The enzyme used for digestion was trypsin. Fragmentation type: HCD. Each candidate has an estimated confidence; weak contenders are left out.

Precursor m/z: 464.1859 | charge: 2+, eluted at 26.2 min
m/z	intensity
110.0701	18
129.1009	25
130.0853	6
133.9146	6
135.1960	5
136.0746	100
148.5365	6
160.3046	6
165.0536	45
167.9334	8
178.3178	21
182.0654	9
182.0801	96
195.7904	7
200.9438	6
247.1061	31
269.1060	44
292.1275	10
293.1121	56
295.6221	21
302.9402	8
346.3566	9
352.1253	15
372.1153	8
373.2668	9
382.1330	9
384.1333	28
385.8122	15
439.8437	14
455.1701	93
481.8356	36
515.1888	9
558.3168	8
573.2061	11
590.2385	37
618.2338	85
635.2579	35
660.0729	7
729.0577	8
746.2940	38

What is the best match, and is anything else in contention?
MHDAYQY - good, 95%

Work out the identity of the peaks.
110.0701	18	immonium H
129.1009	25	none
130.0853	6	none
133.9146	6	none
135.1960	5	none
136.0746	100	immonium Y
148.5365	6	none
160.3046	6	none
165.0536	45	none
167.9334	8	none
178.3178	21	none
182.0654	9	none
182.0801	96	y1
195.7904	7	none
200.9438	6	none
247.1061	31	none
269.1060	44	b2
292.1275	10	y2-H2O
293.1121	56	y2-NH3
295.6221	21	none
302.9402	8	none
346.3566	9	none
352.1253	15	none
372.1153	8	none
373.2668	9	none
382.1330	9	none
384.1333	28	b3
385.8122	15	none
439.8437	14	none
455.1701	93	b4
481.8356	36	none
515.1888	9	none
558.3168	8	none
573.2061	11	none
590.2385	37	a5
618.2338	85	b5
635.2579	35	none
660.0729	7	none
729.0577	8	none
746.2940	38	b6

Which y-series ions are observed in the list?
y1.

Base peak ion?
For m/z 136.0746, the assignment is immonium Y: the immonium ion of tyrosine.